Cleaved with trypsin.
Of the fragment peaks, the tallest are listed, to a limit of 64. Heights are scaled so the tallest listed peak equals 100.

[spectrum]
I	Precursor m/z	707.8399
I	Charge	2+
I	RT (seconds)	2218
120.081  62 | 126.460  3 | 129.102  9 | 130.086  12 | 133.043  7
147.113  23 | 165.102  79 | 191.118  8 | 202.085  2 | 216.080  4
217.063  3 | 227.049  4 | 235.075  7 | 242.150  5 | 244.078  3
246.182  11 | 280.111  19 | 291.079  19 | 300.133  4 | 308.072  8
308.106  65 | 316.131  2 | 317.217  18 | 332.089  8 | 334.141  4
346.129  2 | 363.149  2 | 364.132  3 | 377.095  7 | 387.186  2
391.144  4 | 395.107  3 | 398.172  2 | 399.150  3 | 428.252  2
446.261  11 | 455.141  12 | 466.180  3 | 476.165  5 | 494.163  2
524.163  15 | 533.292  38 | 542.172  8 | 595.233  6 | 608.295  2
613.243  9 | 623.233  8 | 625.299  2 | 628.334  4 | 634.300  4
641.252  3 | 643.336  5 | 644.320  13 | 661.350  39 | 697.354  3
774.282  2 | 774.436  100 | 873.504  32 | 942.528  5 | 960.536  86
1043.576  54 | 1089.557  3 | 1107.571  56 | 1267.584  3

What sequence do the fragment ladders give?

The precursor at m/z 707.8399, charge 2+, has a neutral mass of 1413.665 Da.

y series, read from the C-terminus, starting from water plus a proton (19.018):
y1 147.113: +128.095 = K
y2 246.182: +99.069 = V
y3 317.217: +71.035 = A
y4 446.261: +129.044 = E
y5 533.292: +87.031 = S
y6 661.350: +128.058 = Q
y7 774.436: +113.086 = L/I
y8 873.504: +99.068 = V
y9 960.536: +87.032 = S
y10 1107.571: +147.035 = M(+15.99)
Last y -> MH+ (whole peptide): 307.10 = a gap that may be C(+57.02) + F (this step gives no order)

The b series goes from the N-terminus, and its starting value is a proton (1.007):
b2 308.106: +307.099 = a gap that may be C(+57.02) + F (this step gives no order)
b3 455.141: +147.035 = M(+15.99)
b4 542.172: +87.031 = S

These singly charged ions give only part of the sequence: (307.099 Da)M(ox)SVLQSEAVK. L = Leu or Ile.

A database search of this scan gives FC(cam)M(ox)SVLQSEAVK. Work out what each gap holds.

- FC(cam): calculated 307.099, observed 307.099
Whole peptide: calculated 1413.663 Da, measured 1413.665.

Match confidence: 99%
Labelled peaks: {"147.113": "y1", "246.182": "y2", "317.217": "y3", "446.261": "y4", "533.292": "y5", "661.350": "y6", "774.436": "y7", "873.504": "y8", "960.536": "y9", "1107.571": "y10", "634.300": "y11(2+)", "308.106": "b2", "455.141": "b3", "542.172": "b4", "129.102": "y1-H2O", "130.086": "y1-NH3", "428.252": "y4-H2O", "643.336": "y6-H2O", "644.320": "y6-NH3", "942.528": "y9-H2O", "1043.576": "y10-CH4SO", "1089.557": "y10-H2O", "625.299": "y11-H2O(2+)", "391.144": "b3-CH4SO", "524.163": "b4-H2O", "623.233": "b5-H2O", "280.111": "a2", "217.063": "internal-M(ox)S-H2O", "235.075": "internal-M(ox)S", "242.150": "internal-LQ", "308.072": "internal-C(cam)M(ox)", "316.131": "internal-M(ox)SV-H2O", "334.141": "internal-M(ox)SV", "377.095": "internal-C(cam)M(ox)S-H2O", "387.186": "internal-SEAV", "395.107": "internal-C(cam)M(ox)S", "120.081": "imm F", "133.043": "imm C(cam)"}